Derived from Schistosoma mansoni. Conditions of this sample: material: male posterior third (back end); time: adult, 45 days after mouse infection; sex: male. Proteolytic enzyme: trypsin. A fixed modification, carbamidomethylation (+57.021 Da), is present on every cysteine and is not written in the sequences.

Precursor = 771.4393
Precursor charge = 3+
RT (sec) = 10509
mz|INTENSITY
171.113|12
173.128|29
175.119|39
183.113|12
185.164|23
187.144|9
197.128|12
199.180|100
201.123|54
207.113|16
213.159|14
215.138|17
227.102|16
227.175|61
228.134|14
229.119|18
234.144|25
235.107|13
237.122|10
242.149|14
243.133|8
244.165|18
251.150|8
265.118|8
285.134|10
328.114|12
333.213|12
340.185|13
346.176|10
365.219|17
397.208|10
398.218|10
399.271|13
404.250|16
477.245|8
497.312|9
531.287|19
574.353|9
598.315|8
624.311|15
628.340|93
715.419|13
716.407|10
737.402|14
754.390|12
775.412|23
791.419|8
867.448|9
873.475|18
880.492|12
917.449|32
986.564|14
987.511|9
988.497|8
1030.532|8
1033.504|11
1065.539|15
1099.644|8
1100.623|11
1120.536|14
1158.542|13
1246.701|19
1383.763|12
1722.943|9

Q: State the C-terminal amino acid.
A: K, lysine.

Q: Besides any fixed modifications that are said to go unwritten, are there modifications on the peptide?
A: No, nothing to report.

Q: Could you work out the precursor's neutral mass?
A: Evaluating 3 × (m/z − 1.00728) gives 2311.296 Da.

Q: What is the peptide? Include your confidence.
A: IIVTYPELHFLINNAGLAVSK (near certain, 99%)

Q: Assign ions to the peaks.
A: 199.180: a2; 227.175: b2; 234.144: y2; 242.149: internal AGL; 333.213: y3; 340.185: internal PEL; 398.218: internal LHF; 404.250: y4; 477.245: internal PELH; 574.353: y6; 624.311: internal PELHF; 873.475: y9; 986.564: y10; 1099.644: y11; 1246.701: y12; 1383.763: y13; 1722.943: y16

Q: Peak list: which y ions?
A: y2, y3, y4, y6, y9, y10, y11, y12, y13 and y16.

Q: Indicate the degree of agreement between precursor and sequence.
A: Error in ppm: +0.9 (calculated m/z 771.4386).

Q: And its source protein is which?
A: Retinol dehydrogenase 12 (A0A3Q0KVF6), residues 117 to 137; the same sequence is also encoded elsewhere (other genes: 1).